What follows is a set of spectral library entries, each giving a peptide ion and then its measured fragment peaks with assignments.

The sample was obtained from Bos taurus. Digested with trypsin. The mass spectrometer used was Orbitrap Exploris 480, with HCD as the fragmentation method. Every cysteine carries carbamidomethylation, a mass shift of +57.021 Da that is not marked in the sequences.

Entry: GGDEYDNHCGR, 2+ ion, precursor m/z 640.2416
[
110.071 405 (immonium H)
115.050 131 (b2)
129.102 184
136.076 191 (immonium Y)
147.076 64
147.113 59
158.092 106 (y1-NH3)
175.119 167 (y1)
217.082 59 (DE-CO internal)
230.077 421 (b3)
232.140 203 (y2)
239.114 61
245.076 190 (DE internal)
247.107 42
262.139 53
265.118 85
267.108 92
302.098 57 (GDE internal)
305.113 47
322.139 75 (y5 2+)
331.125 110 (a4)
341.109 77 (b4-H2O)
359.119 142 (b4)
379.653 60 (y6 2+)
392.171 332 (y3)
426.206 46
461.185 175 (y7 2+)
466.313 102
467.297 52
477.159 46
484.324 999
494.190 62
508.188 73
516.701 207 (y8-H2O 2+)
525.706 103 (y8 2+)
529.229 271 (y4)
563.365 44
580.392 248
581.376 61
583.216 57 (y9 2+)
587.271 265
598.403 336
605.388 50
606.371 60
609.217 59
610.176 127
611.730 50 (y10 2+)
622.414 456
623.264 55
623.398 778
626.245 65 (y5-NH3)
631.235 73 (precursor-H2O 2+)
631.728 91 (precursor-NH3 2+)
643.272 415 (y5)
741.274 96 (y6-NH3)
758.299 594 (y6)
805.351 108
860.315 42
904.337 83 (y7-NH3)
906.427 48
907.434 111
921.362 454 (y7)
1036.477 118
1050.405 81 (y8)
]
Certainty: firm

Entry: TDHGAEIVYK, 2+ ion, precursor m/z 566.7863
[
110.071 868 (immonium H)
120.081 102
129.066 79 (GA internal)
129.102 999 (y1-H2O)
130.086 356 (y1-NH3)
132.102 75
133.043 96
136.076 663 (immonium Y)
147.113 589 (y1)
156.077 693
157.097 68
173.128 122
175.119 82
193.097 130
195.088 70 (HG internal)
201.123 87
209.103 131
218.150 69
221.103 105
233.165 91
239.114 192
248.070 152
257.124 392
258.109 65 (GAE internal)
283.144 106
292.165 113 (y2-H2O)
310.088 84
310.176 505 (y2)
311.139 76
323.147 64
336.130 91 (b3-H2O)
352.143 77
354.141 154 (b3)
371.193 73 (GAEI internal)
395.167 64 (HGAE internal)
404.192 79
409.245 81 (y3)
445.175 191
458.748 515 (y8 2+)
467.243 73
482.197 89 (b5)
503.712 79
508.251 88
516.262 85 (y9 2+)
557.782 79 (precursor-H2O 2+)
593.231 87 (b6-H2O)
607.320 183
611.242 426 (b6)
657.321 112
693.299 133
696.332 92 (a7)
706.318 90 (b7-H2O)
724.327 470 (b7)
770.400 98
779.431 329 (y7)
805.385 83 (b8-H2O)
823.395 277 (b8)
827.426 124
886.461 75
889.343 267
905.383 68
914.459 121
916.486 75 (y8)
933.474 116
]
Certainty: firm

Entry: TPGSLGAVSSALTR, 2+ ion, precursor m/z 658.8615
[
127.087 18 (PG-CO internal)
153.102 15
155.081 103 (PG internal)
171.113 207 (a2)
173.129 21 (SL-CO internal)
175.119 73 (y1)
199.108 120 (b2)
199.180 31
201.124 14 (SL internal)
214.119 17
224.103 62 (PGS-H2O internal)
227.175 20
238.118 58 (b3-H2O)
240.134 21
242.113 156 (PGS internal)
256.129 83 (b3)
259.140 36 (y2-NH3)
276.167 25 (y2)
298.140 27
307.140 16
309.192 30
315.166 47 (a4)
325.150 116 (b4-H2O)
327.203 70
337.187 46
343.161 155 (b4)
355.198 45 (PGSL internal)
372.223 16 (y3-NH3)
384.224 20
394.209 15
410.239 30
412.219 20 (PGSLG internal)
420.224 33
428.250 65 (a5)
438.234 96 (b5-H2O)
455.261 16
456.245 43 (b5)
460.288 21 (y4)
465.246 19
483.256 28 (PGSLGA internal)
495.256 33 (b6-H2O)
547.319 64 (y5)
556.308 14 (a7)
566.294 26 (b7-H2O)
582.325 29
584.303 25 (b7)
599.333 48 (y13-H2O 2+)
608.338 271 (y13 2+)
619.332 24
634.352 300 (y6)
640.851 27
649.857 65 (precursor-H2O 2+)
733.420 290 (y7)
804.457 215 (y8)
843.466 19 (y9-H2O)
861.479 999 (y9)
974.563 324 (y10)
976.478 27
1043.586 15 (y11-H2O)
1061.597 196 (y11)
1089.569 16
1100.603 24 (y12-H2O)
1118.617 444 (y12)
1215.666 30 (y13)
]
Certainty: firm

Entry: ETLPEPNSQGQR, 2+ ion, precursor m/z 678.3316
[
110.071 92
129.102 166
130.065 75
136.076 53
138.055 39
147.076 56
147.113 56
170.060 62
175.119 163 (y1)
185.092 64
195.076 115
199.108 263 (PE-CO internal)
201.123 45
203.102 74 (a2)
212.103 45 (PN internal)
213.087 321 (b2-H2O)
216.098 37 (SQ internal)
227.102 356 (PE internal)
231.097 175 (b2)
243.133 50
244.128 54
244.165 44
303.177 114 (y2)
326.171 111 (b3-H2O)
328.150 37
346.124 38
360.199 53 (y3)
393.696 336 (y7 2+)
411.669 37
416.215 48
425.152 40
452.144 36
452.246 36
453.148 49
470.767 46
474.220 125
497.739 38 (y9-H2O 2+)
506.744 179 (y9 2+)
529.273 41
536.222 93
563.286 54 (y10 2+)
568.184 67
575.288 65 (y5)
577.195 97
607.308 48
614.321 36
616.211 252
633.220 105
634.222 849
660.340 35
661.253 48
661.331 52
664.822 257
669.801 43
689.334 45 (y6)
769.354 55 (y7-NH3)
778.309 42
783.388 45
786.385 999 (y7)
915.427 110 (y8)
995.457 52 (y9-NH3)
1012.480 998 (y9)
1026.468 94
1125.566 38 (y10)
]
Certainty: firm

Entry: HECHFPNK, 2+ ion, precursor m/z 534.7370
[
110.071 999 (immonium H)
120.081 233 (immonium F)
129.102 873 (y1-H2O)
130.086 271 (y1-NH3)
136.076 205
147.113 388 (y1)
148.060 520
159.076 179
173.128 718
175.119 183
184.108 86
185.092 81
186.124 72
187.071 250
193.097 200
201.123 452
212.103 266
213.087 102
219.097 168
226.118 87
239.114 113 (a2)
244.129 92 (y2-NH3)
247.074 77
249.098 71 (b2-H2O)
258.144 234
261.155 204 (y2)
267.108 181 (b2)
276.155 136
282.603 81 (b4 2+)
298.096 133
316.115 83
316.150 760
318.119 106
323.171 78
334.124 138
341.181 147 (y3-NH3)
355.652 86
356.136 110 (b5 2+)
358.208 513 (y3)
367.098 76
387.186 97
409.129 89 (b3-H2O)
427.138 188 (b3)
445.164 142 (CHF internal)
455.134 117
461.685 73 (b7 2+)
478.719 74
505.276 125 (y4)
525.746 97
526.288 112
564.198 362 (b4)
574.208 115 (ECHF internal)
602.202 156
630.309 207
683.271 389 (a5)
711.266 389 (b5)
744.351 95
775.431 104
792.371 180
802.366 116 (y6)
859.377 85
882.405 79
931.408 135 (y7)
939.423 252
]
Certainty: firm

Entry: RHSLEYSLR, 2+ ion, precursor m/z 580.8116
[
110.071 244 (immonium H)
120.065 288
129.066 127
129.102 187
130.086 105
136.076 999 (immonium Y)
147.113 156
157.108 161 (y1-H2O)
175.119 414 (y1)
183.149 131
184.108 127
185.092 111
189.087 98
203.103 154
212.103 137
221.113 127
223.107 133
248.160 139
308.160 155
325.607 105
326.109 168
326.611 176
376.633 100
390.129 103
390.631 226
391.131 335
426.149 142
426.650 259
456.169 150
461.160 262
469.665 112
470.165 345
472.673 105
479.172 212
497.688 118
498.179 120
502.680 109
506.693 232
511.685 151
512.177 99
520.687 167
523.197 217
529.696 483
549.217 108
553.382 139
558.205 114
571.214 155
571.708 220
572.300 517 (precursor-NH3 2+)
623.327 123 (b5)
650.210 139
651.212 245
652.214 248
717.830 146
791.225 114
835.256 103
852.294 102
867.458 203 (y7)
871.430 102
873.423 104 (b7)
921.315 103
958.512 130
959.483 134
1004.519 239 (y8)
]
Certainty: firm